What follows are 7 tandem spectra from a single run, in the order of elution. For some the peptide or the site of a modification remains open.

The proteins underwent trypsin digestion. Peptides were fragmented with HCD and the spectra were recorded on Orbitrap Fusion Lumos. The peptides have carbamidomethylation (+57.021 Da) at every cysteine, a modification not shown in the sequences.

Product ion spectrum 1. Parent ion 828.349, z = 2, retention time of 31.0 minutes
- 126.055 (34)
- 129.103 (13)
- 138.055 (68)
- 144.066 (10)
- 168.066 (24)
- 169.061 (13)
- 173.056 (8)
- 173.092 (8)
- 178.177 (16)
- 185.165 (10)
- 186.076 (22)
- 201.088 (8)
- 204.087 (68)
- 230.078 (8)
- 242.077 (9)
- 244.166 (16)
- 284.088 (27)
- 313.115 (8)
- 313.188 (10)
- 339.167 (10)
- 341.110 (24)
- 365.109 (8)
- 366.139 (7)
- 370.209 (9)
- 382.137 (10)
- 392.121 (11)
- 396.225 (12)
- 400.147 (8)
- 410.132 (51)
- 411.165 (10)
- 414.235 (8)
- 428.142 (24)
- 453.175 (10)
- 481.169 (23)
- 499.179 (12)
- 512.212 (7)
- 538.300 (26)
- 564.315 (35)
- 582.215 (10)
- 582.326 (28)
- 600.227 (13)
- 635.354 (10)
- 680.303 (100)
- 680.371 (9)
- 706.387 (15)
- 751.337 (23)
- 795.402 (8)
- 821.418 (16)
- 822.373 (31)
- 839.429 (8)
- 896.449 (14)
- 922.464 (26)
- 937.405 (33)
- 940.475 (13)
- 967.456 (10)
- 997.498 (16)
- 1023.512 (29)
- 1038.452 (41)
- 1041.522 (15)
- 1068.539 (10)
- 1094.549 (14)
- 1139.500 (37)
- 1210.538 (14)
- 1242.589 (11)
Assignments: {"680.30": "y6", "1038.45": "y10", "1139.50": "y11", "937.41": "y9", "822.37": "y8", "582.33": "y6-H3PO4", "284.09": "b3-H2O", "428.14": "b5-H2O", "341.11": "b4-H2O", "751.34": "y7", "244.17": "y2", "1041.52": "y11-H3PO4", "1210.54": "y12", "940.48": "y10-H3PO4", "169.06": "b2-H2O", "129.10": "y1-H2O", "600.23": "b7-H2O", "499.18": "b6-H2O", "313.19": "y3-H3PO4", "411.17": "y3", "839.43": "y9-H3PO4", "173.06": "GD internal", "173.09": "AT internal", "414.24": "y4-H3PO4", "230.08": "GDG internal", "512.21": "y4"}
Match: EGDGSATTDAAPATS(ph)PK 98%

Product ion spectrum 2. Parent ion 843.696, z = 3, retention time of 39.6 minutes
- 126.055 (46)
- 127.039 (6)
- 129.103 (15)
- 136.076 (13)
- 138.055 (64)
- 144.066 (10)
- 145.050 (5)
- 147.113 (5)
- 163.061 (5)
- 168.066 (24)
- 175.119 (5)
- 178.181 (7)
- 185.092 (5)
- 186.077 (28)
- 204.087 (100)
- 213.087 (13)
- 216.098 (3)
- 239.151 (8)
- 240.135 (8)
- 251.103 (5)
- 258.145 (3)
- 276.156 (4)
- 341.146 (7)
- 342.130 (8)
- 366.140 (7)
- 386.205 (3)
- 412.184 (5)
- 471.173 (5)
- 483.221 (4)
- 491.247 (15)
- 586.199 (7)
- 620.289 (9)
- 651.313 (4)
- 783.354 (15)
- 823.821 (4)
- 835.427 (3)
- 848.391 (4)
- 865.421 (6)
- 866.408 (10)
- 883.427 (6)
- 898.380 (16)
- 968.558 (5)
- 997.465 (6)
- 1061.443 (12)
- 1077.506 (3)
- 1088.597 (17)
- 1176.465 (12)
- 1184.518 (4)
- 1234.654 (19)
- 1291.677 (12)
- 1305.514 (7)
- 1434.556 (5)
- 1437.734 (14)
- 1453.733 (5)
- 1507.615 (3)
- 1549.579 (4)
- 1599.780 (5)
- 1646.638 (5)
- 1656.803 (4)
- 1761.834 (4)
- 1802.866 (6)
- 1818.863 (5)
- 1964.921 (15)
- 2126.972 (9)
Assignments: {"898.38": "y7", "783.35": "y6", "129.10": "y1-H2O", "491.25": "y4", "136.08": "imm Y", "1061.44": "y8", "1176.47": "y9", "866.41": "b9-NH3", "620.29": "y5", "240.14": "b2-NH3", "239.15": "b2-H2O", "342.13": "PDE internal", "586.20": "PDEED internal", "1305.51": "y10", "341.15": "PEN internal", "883.43": "b9", "865.42": "b9-H2O", "412.18": "PENA internal", "471.17": "PDEE internal", "1646.64": "y13", "147.11": "y1", "1434.56": "y11", "276.16": "y2", "1549.58": "y12", "651.31": "b6-NH3", "823.82": "y13++", "483.22": "PENAA internal", "216.10": "AGS internal", "386.21": "y3-H2O", "1077.51": "b11-H2O", "258.15": "y2-H2O"}
Match: QKPENAAGSPDEEDYDYESQEK 99%

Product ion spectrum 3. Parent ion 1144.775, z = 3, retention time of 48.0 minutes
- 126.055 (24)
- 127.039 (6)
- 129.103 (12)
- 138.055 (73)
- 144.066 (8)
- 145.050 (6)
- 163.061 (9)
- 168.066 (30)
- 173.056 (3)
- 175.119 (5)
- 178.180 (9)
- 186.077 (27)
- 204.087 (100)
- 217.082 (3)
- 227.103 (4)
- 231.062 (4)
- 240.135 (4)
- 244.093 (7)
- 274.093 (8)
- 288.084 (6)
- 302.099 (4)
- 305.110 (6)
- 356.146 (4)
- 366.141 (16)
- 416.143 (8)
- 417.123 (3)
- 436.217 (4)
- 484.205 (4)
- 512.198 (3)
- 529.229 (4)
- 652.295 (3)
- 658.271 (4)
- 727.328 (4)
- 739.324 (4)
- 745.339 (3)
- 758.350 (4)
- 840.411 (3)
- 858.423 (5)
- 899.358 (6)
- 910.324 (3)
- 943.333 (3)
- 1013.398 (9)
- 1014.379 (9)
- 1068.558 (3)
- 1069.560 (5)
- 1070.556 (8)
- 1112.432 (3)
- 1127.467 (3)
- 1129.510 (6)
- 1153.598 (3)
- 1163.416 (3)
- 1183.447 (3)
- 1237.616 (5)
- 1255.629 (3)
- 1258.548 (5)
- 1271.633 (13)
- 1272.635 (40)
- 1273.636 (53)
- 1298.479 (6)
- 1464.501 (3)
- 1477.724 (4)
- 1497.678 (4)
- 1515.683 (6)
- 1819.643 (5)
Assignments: {"1014.38": "y9", "899.36": "y8", "175.12": "y1", "739.32": "y7", "436.22": "y4", "1127.47": "y10", "652.30": "y6", "217.08": "b2"}
Match: SESDYSDGDNDSINSTSNSNDTIN(deam)CSSESSSR 40%; SESDYSDGDNDSLNSTSNSNDTIN(deam)CSSESSSR 40%
These differ only by I and L, which have the same mass.

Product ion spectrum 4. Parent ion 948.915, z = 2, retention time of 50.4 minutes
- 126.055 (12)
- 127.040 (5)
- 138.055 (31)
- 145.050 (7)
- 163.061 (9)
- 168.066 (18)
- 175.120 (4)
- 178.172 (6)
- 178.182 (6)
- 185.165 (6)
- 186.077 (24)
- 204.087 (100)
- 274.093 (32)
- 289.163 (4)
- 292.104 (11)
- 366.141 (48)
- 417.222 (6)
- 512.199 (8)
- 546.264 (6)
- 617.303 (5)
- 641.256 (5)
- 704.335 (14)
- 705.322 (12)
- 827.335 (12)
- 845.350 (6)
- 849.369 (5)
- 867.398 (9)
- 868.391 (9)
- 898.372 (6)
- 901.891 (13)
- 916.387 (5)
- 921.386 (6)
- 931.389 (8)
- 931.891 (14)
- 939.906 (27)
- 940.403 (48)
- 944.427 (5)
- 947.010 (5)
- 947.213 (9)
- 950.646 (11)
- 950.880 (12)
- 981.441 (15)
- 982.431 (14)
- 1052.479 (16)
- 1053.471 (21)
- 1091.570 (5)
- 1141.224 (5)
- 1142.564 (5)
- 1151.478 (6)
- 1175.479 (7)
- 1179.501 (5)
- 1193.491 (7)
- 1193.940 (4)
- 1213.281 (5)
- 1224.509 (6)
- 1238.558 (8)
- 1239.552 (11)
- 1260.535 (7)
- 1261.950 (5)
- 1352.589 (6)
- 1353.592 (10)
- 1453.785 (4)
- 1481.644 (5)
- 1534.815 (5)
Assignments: {"940.40": "p-NH3++", "939.91": "p-H2O++", "1052.48": "y9", "981.44": "y8", "704.34": "y6", "827.34": "b7-H2O", "1239.55": "y10 isotope", "1353.59": "y11", "867.40": "y7", "1238.56": "y10", "1175.48": "b10-H2O", "1193.49": "b10", "845.35": "b7", "546.26": "y4", "898.37": "b8-H2O", "417.22": "y3", "916.39": "b8", "849.37": "y14++", "617.30": "y5", "1481.64": "y12", "641.26": "b6-H2O", "289.16": "y2", "175.12": "y1"}
Match: QASEQN(deam)WANYSAEQNR 50%; QASEQ(deam)NWANYSAEQNR 45%
Too few site-determining ions to place the modification firmly.

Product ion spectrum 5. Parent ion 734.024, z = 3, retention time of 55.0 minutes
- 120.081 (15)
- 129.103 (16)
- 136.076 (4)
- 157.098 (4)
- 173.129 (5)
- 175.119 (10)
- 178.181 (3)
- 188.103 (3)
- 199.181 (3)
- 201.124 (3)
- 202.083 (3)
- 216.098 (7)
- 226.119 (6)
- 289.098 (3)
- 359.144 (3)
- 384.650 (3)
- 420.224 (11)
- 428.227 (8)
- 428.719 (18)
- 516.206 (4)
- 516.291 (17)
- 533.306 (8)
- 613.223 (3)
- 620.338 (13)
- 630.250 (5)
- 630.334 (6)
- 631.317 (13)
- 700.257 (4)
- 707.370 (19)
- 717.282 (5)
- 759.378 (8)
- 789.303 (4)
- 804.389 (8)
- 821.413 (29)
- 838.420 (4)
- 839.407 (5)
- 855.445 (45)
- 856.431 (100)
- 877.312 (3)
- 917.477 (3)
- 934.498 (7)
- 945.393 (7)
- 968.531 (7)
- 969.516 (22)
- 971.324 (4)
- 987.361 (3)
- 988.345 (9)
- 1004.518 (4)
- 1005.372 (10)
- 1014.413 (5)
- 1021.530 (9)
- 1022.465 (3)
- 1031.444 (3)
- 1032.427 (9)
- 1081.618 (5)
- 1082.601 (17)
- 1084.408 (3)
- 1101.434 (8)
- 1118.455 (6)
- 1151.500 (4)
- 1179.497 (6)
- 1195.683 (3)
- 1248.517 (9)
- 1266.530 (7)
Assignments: {"856.43": "y7", "969.52": "y8", "428.72": "y7++", "1082.60": "y9", "516.29": "y4", "631.32": "y5", "1005.37": "b9", "175.12": "y1", "988.35": "b9-NH3", "1101.43": "b10-NH3", "759.38": "y6", "216.10": "b2", "226.12": "PQ internal", "1118.46": "b10", "630.25": "b6", "839.41": "y7-NH3", "717.28": "b7", "516.21": "b5", "700.26": "b7-NH3", "188.10": "a2", "987.36": "b9-H2O", "1195.68": "y10", "289.10": "CQ internal", "613.22": "b6-NH3", "202.08": "NS internal", "877.31": "b8"}
Match: NTNDANSCQIIIPQN(deam)QVNR 65%; NTNDANSCQIIIPQ(deam)NQVNR 30%
Too few site-determining ions to place the modification firmly.

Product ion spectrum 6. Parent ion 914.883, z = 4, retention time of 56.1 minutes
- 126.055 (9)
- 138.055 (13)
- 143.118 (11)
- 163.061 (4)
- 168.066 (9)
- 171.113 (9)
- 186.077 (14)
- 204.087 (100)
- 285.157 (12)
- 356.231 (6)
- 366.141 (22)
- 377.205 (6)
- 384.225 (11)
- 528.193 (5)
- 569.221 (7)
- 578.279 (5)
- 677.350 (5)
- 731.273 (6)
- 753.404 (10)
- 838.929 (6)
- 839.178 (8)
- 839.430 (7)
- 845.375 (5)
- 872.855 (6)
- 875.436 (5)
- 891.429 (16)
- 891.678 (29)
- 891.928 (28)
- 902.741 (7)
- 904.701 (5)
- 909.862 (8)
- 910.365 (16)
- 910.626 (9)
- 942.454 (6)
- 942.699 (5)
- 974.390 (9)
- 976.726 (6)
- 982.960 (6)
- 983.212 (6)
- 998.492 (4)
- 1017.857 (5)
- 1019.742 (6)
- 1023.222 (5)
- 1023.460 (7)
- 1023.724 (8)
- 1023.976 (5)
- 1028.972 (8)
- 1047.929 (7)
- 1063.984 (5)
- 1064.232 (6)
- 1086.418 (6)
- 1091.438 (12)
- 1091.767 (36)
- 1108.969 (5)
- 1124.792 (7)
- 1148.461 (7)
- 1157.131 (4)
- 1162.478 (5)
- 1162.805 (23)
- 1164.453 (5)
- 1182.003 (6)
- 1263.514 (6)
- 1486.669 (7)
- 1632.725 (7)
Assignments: {"1091.77": "y29+++", "1162.81": "y31+++", "910.37": "y17++", "1091.44": "y20++", "285.16": "b3", "143.12": "a2", "384.23": "b4", "974.39": "y18++", "910.63": "p-NH3++++", "171.11": "b2", "1148.46": "y21++", "1047.93": "y19++", "1124.79": "y30+++", "569.22": "y15+++", "1019.74": "y27+++", "976.73": "y26+++", "1263.51": "y23++", "356.23": "a4", "904.70": "y24+++"}
Match: AVNVSEESEWTENSFQGGQ(deam)EDGGDDKETHGECK 50%; AVNVSEESEWTENSFQ(deam)GGQEDGGDDKETHGECK 20%
Too few site-determining ions to place the modification firmly.

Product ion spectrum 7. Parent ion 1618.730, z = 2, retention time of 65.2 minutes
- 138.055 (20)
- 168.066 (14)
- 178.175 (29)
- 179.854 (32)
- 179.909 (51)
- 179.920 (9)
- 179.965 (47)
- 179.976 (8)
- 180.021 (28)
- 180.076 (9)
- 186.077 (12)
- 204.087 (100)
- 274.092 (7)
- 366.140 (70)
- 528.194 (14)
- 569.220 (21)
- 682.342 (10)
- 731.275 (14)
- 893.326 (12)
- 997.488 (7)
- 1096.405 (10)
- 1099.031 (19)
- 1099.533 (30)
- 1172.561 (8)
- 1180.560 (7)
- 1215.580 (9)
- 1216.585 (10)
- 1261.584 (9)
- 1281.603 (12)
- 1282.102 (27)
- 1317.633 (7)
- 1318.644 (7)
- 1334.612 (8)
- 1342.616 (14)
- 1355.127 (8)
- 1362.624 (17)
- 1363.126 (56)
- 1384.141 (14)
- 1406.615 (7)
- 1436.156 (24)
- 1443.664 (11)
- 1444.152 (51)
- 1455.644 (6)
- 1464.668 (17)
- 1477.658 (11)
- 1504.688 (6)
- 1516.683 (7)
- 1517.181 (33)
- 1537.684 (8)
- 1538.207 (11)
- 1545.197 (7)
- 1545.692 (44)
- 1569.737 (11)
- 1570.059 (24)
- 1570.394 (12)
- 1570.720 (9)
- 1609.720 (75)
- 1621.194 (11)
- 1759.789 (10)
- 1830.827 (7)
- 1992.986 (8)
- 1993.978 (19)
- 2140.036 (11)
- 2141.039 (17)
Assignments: {"1609.72": "p-H2O++", "1342.62": "y13-NH3", "1477.66": "b12", "1759.79": "y17", "1406.62": "b11", "1830.83": "y18", "1516.68": "y15-NH3", "1545.20": "y28-H2O++"}
Match: EHEHVVECISWAPESSYSSISEATGSETK 50%